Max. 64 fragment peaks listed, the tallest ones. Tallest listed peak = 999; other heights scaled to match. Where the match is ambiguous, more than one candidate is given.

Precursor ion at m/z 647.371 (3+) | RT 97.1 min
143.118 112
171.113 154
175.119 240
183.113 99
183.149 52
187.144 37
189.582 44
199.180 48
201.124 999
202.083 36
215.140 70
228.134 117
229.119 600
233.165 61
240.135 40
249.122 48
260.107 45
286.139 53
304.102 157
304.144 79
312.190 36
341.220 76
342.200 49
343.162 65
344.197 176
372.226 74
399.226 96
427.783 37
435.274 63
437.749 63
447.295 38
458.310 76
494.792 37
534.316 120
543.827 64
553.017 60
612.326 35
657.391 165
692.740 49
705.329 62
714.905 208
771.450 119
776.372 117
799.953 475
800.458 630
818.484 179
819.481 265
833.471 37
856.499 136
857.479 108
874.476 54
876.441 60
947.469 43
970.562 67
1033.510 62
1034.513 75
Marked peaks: y1 +R (175.119); y3 +FI (435.274); y7^2 (437.749); y9^2 +VI (543.827); y11^2 +NL (657.391); y12^2 +D (714.905); y13^2 +I (771.450); y14^2 +G (799.953); y15^2 +I (856.499); b2 +DL (229.119); b3 +I (342.200); b4 +G (399.226); a2 (201.124); internal IG-28 (143.118); internal IG (171.113); internal NL (228.134); internal GID (286.139); internal IDN (343.162); y14^2 M+1 (800.458)
Candidates:
- DLIGIDNLVIPGREFIR - 0.99
Theoretical neutral mass: 1939.0891 Da
Explained intensity: 62%
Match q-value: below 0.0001
From protein: FERM, ARHGEF and pleckstrin domain-containing protein 1 (FARP1, F1MFC6)
Stretches of unproven order: D1-L2, N7-L8, V9-I10, P11-E14, F15-I16

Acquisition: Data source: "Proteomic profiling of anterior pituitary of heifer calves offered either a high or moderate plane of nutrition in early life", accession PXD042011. The sample was sourced from Bos taurus. Sample conditions: material: anterior pituitary; time: 21 weeks of age. Digest: trypsin. Mass spectrometer: Q Exactive HF. Fragmentation method: HCD.